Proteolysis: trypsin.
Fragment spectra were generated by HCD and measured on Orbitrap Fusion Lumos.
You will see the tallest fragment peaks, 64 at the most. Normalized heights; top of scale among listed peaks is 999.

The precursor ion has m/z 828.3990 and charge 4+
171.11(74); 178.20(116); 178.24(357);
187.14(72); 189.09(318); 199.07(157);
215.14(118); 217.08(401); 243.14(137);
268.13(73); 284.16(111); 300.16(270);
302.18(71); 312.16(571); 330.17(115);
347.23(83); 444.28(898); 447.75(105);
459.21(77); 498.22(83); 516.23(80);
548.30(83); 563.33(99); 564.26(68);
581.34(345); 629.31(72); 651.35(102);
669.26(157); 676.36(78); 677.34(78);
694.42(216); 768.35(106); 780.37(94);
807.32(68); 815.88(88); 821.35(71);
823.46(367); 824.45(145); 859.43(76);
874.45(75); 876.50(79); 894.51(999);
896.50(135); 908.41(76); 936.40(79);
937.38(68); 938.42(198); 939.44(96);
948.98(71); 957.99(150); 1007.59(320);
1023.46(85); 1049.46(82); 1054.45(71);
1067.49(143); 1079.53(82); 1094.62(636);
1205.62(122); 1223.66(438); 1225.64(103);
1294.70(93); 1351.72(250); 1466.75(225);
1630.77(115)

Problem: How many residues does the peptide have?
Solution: 30 residues.

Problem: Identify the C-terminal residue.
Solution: Lysine, K.

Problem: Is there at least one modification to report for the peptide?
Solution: Modified: yes (oxidation on M10).

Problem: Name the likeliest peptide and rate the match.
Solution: DTIEGLVDYM[Oxidation]KDPTSYDGAESIAELHPSIK
Conf.: near certain, 99%
Alternative assignments: -

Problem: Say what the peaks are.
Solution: 171.11 is int GL; 187.14 is int TI-CO; 189.09 is a2; 199.07 is b2-H2O; 215.14 is int TI; 217.08 is b2; 243.14 is int IE; 300.16 is int IEG; 302.18 is a3; 312.16 is b3-H2O; 330.17 is b3; 347.23 is y3; 444.28 is y4; 447.75 is y8++; 459.21 is b4; 498.22 is b5-H2O; 516.23 is b5; 563.33 is y5-H2O; 581.34 is y5; 629.31 is b6; 676.36 is y13++; 677.34 is y19+++; 694.42 is y6; 823.46 is y7; 876.50 is y8-H2O; 894.51 is y8; 948.98 is y18-H2O++; 957.99 is y18++; 1007.59 is y9; 1079.53 is y20++; 1094.62 is y10; 1223.66 is y11; 1294.70 is y12; 1351.72 is y13; 1466.75 is y14

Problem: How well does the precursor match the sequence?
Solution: The calculated m/z comes out at 828.3972, for an error of +2.1 ppm.

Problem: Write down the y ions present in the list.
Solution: y3, y4, y5, y6, y7, y8, y9, y10, y11, y12, y13, y14, y18, y19 and y20.

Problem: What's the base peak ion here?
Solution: The identity of the m/z 894.51 peak is y8: the last 8 residues (AELHPSIK), charge 1+.

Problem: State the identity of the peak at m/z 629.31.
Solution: m/z 629.31 is assigned as b6, that is, the first 6 residues (DTIEGL), charge 1+.